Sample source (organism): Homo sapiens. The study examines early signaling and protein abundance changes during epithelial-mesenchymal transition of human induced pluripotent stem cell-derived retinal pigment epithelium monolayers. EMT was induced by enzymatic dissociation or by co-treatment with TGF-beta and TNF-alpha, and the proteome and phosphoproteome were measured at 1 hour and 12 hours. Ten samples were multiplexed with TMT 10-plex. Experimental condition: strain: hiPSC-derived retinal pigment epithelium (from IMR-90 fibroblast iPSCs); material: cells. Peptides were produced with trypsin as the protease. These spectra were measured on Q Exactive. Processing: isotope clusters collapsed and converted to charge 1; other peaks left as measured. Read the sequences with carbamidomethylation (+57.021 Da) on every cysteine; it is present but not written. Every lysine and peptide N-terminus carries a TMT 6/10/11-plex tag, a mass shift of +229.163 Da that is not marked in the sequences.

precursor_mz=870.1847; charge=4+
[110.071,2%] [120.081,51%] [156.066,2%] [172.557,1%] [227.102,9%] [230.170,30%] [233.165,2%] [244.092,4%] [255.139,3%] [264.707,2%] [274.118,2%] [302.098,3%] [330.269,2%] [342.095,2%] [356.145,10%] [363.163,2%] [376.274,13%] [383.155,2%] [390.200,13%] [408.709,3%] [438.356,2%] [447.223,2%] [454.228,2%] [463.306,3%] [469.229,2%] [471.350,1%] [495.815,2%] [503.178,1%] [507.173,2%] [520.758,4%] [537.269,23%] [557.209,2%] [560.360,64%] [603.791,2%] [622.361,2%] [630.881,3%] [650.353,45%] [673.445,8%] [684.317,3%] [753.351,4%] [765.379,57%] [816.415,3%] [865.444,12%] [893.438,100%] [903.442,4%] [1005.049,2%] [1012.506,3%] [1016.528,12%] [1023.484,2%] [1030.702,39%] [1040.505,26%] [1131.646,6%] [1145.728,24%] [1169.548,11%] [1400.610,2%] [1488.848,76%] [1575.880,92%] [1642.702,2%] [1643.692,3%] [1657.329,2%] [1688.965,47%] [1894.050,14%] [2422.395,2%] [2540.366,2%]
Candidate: CFLDQFEDDADGFISPMDDKIPSK
Chance of being right: 0.99
Close rivals: n/a
Theoretical neutral mass: 3476.7088 Da
Precursor mass error: +0.2 ppm
Matched intensity: 87%
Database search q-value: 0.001
Species: Homo sapiens
Order not fixed by the main ion series: D8-G12, P16-M17
Peaks accounted for:
[110.071,2%][none] [120.081,51%][immonium F] [156.066,2%][none] [172.557,1%][none] [227.102,9%][none] [230.170,30%][whole tag] [233.165,2%][none] [244.092,4%][int. DQ] [255.139,3%][none] [264.707,2%][none] [274.118,2%][none] [302.098,3%][int. DDA] [330.269,2%][none] [342.095,2%][none] [356.145,10%][none] [363.163,2%][none] [376.274,13%][y1] [383.155,2%][none] [390.200,13%][b1] [408.709,3%][none] [438.356,2%][none] [447.223,2%][none] [454.228,2%][none] [463.306,3%][y2] [469.229,2%][none] [471.350,1%][int. KI] [495.815,2%][none] [503.178,1%][none] [507.173,2%][int. FEDD] [520.758,4%][none] [537.269,23%][b2] [557.209,2%][none] [560.360,64%][y3] [603.791,2%][none] [622.361,2%][a3] [630.881,3%][y7^2] [650.353,45%][b3] [673.445,8%][y4] [684.317,3%][none] [753.351,4%][none] [765.379,57%][b4] [816.415,3%][int. PMDDK] [865.444,12%][a5] [893.438,100%][b5] [903.442,4%][none] [1005.049,2%][none] [1012.506,3%][a6] [1016.528,12%][none] [1023.484,2%][b6-NH3] [1030.702,39%][y5] [1040.505,26%][b6] [1131.646,6%][none] [1145.728,24%][y6] [1169.548,11%][b7] [1400.610,2%][none] [1488.848,76%][y9] [1575.880,92%][y10] [1642.702,2%][b12] [1643.692,3%][b12 iso1] [1657.329,2%][none] [1688.965,47%][y11] [1894.050,14%][none] [2422.395,2%][none] [2540.366,2%][none]